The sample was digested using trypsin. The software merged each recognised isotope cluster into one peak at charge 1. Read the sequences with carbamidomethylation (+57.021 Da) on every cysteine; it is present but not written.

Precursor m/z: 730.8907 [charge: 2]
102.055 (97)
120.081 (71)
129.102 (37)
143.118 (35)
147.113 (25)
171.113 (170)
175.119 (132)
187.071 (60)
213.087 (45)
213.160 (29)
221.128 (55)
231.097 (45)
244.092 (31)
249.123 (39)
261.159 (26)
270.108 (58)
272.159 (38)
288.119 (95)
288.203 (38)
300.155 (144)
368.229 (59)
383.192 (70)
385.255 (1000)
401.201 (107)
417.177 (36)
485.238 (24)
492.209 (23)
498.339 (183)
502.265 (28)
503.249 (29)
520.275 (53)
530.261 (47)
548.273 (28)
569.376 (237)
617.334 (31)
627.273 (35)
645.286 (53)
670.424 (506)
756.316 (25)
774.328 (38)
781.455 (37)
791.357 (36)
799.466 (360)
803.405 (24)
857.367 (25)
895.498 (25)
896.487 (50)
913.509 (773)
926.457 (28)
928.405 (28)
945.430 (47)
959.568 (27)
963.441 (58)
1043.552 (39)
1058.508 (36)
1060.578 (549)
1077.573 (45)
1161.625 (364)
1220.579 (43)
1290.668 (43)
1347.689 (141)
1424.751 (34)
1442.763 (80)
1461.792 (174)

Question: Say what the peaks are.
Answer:
- 175.119: y(1)
- 288.203: y(2)
- 385.255: y(3)
- 498.339: y(4)
- 569.376: y(5)
- 670.424: y(6)
- 799.466: y(7)
- 913.509: y(8)
- 1060.578: y(9)
- 1161.625: y(10)
- 1290.668: y(11)
- 1347.689: y(12)
- 171.113: b(2)
- 300.155: b(3)
- 401.201: b(4)
- 548.273: b(5)
- 791.357: b(7)
- 963.441: b(9)
- 368.229: y(3)-NH3
- 781.455: y(7)-H2O
- 895.498: y(8)-H2O
- 896.487: y(8)-NH3
- 1043.552: y(9)-NH3
- 383.192: b(4)-H2O
- 530.261: b(5)-H2O
- 645.286: b(6)-NH3
- 774.328: b(7)-NH3
- 945.430: b(9)-H2O
- 1058.508: b(10)-H2O
- 143.118: a(2)
- 272.159: a(3)
- 520.275: a(5)
- 187.071: internal-GE
- 213.087: internal-ET-H2O
- 221.128: internal-TF-CO
- 231.097: internal-ET
- 244.092: internal-NE
- 249.123: internal-TF
- 270.108: internal-GET-H2O
- 288.119: internal-GET
- 492.209: internal-ETFN
- 102.055: imm. E
- 120.081: imm. F

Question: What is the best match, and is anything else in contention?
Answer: LGETFNETAIPLR
Probability: 0.99
Next best: nothing close

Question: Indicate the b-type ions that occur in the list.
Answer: b2, b3, b4, b5, b7 and b9.

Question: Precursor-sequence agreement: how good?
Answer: The deviation from the calculated m/z of 730.8908 is -0.2 ppm.

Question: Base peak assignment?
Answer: That's y(3) at m/z 385.255, in other words the last 3 residues (PLR), charge 1+.